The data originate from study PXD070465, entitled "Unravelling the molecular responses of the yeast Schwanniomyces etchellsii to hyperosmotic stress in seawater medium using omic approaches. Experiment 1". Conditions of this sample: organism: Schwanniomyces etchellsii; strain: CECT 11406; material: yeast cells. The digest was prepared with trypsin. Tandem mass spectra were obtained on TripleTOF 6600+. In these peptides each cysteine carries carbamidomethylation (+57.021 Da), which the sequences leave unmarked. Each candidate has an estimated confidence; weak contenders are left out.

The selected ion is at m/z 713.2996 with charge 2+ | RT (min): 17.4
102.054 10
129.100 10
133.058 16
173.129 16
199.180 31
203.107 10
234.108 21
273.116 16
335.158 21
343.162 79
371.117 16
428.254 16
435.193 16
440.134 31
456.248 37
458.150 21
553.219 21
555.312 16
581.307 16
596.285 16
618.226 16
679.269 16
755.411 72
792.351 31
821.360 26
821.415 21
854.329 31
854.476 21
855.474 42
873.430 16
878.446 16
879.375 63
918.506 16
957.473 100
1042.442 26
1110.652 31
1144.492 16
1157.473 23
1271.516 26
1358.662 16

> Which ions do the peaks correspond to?
679.269: y5, 792.351: y6, 1042.442: y8, 1157.473: y9, 1271.516: y10, 102.054: E immonium

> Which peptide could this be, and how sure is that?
{"GPNDYSLDEMER": "very strong"}

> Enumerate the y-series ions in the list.
y5, y6, y8, y9 and y10.

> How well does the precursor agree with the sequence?
Error -2.2 ppm vs. calculated m/z 713.3012.

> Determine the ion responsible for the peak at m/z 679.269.
The ion y5 gives the peak at m/z 679.269; it corresponds to the last 5 residues (DEMER), charge 1+.